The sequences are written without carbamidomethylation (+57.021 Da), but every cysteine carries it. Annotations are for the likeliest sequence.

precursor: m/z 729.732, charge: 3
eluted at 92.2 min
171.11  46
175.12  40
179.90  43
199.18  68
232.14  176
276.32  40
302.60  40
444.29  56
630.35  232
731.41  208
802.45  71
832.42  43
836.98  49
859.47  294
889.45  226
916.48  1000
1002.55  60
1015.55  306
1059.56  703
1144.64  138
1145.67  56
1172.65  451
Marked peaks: 171.11 -> int GL | 175.12 -> y(1) | 232.14 -> y(2) | 444.29 -> y(4) | 630.35 -> y(6) | 731.41 -> y(7) | 802.45 -> y(8) | 832.42 -> b(7) | 859.47 -> y(9) | 889.45 -> b(8) | 916.48 -> y(10) | 1002.55 -> b(9) | 1015.55 -> y(11) | 1059.56 -> b(10) | 1144.64 -> a(11) | 1172.65 -> b(11)
Rank 1: ARLEQYAGLGLVGGATGELVGR (confidence 0.99)
Modifications: none
Theoretical neutral mass: 2186.1808 Da
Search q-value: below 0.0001
Precursor neutral mass: 2186.174 Da
Residues whose order the peaks leave open: A1-A7, G17-E18, L19-V20

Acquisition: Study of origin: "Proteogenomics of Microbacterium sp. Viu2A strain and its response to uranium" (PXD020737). The biological source of the sample is Microbacterium sp. Experimental condition: strain: Viu2A. Enzymatic digestion was performed using trypsin. Instrument used: Q Exactive HF.